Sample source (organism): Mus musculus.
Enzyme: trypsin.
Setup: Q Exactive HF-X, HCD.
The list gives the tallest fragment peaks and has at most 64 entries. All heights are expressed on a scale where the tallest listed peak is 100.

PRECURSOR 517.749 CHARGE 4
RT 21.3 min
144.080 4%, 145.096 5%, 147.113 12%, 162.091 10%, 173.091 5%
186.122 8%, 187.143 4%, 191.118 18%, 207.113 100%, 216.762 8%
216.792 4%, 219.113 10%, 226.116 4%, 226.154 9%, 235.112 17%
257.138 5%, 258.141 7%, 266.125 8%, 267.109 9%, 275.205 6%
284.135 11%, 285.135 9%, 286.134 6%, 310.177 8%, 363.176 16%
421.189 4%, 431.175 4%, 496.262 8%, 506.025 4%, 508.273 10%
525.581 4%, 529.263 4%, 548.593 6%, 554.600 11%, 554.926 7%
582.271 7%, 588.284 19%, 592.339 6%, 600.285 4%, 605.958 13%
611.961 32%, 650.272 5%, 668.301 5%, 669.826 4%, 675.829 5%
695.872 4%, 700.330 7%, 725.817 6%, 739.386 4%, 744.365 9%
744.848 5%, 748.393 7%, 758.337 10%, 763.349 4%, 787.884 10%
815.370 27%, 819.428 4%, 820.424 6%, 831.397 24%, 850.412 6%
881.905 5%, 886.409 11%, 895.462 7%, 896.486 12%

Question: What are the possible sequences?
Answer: SFATSSHRNTEEEGPKYK
Probability: 0.99

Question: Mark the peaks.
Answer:
207.113 a2
611.961 y16³⁺
831.397 y14²⁺
588.284 y15³⁺
191.118 internal FA-CO
235.112 b2
147.113 y1
554.600 y14³⁺
758.337 b14-H2O²⁺
787.884 y13²⁺
219.113 internal FA
226.154 internal PK
744.365 y12²⁺
310.177 y2
592.339 y5
173.091 internal AT
145.096 internal AT-CO
881.905 y15²⁺
675.829 y11²⁺
525.581 y13³⁺

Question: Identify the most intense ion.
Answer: The peak at m/z 207.113 is the ion a2, which here means the first 2 residues (SF), charge 1+, minus CO.

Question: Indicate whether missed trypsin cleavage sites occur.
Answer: 2, namely after R8 and K16.

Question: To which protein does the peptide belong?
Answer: Bcl-2-associated transcription factor 1 (Bclaf1, Q8K019), residues 420 to 437.